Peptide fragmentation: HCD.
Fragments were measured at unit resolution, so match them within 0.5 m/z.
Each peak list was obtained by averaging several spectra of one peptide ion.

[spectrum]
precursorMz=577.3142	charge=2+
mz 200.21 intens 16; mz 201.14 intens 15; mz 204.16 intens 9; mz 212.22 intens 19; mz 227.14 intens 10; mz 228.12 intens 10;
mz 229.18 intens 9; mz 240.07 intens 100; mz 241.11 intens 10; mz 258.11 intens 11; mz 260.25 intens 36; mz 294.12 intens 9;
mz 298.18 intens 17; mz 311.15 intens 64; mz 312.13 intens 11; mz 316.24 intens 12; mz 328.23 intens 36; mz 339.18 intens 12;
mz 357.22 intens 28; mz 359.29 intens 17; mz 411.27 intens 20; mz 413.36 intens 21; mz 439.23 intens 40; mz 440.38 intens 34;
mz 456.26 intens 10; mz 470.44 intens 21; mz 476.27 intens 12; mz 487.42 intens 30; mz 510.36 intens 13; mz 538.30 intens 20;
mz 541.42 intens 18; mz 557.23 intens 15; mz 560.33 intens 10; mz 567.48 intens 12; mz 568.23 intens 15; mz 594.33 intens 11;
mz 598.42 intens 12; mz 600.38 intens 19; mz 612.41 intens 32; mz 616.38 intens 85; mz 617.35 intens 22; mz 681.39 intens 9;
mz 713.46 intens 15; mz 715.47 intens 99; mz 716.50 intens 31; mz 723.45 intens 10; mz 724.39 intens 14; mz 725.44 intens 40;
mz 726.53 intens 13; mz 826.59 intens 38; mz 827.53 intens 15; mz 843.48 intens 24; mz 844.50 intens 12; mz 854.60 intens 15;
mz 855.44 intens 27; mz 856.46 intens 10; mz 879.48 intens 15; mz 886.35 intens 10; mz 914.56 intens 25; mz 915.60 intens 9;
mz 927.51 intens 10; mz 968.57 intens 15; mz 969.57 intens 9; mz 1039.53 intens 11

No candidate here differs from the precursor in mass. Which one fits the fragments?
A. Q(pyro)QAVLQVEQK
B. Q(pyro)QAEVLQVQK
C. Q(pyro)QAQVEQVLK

Candidate C. Matched b and y ions per candidate: 6 for A, 6 for B and 11 for C.

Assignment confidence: 99%
Marked peaks:
a2+	212.22
b2+	240.07
y2+	260.25
b3-NH3+	294.12
b3+	311.15
y3+	359.29
a4+	411.27
b4+	439.23
y4+	487.42
b5+	538.30
precursor-H2O++	568.23
y5-H2O+	598.42
y5+	616.38
y5+ isotope	617.35
y6+	715.47
y6+ isotope	716.50
y7+	843.48
y7+ isotope	844.50
y8+	914.56
y8+ isotope	915.60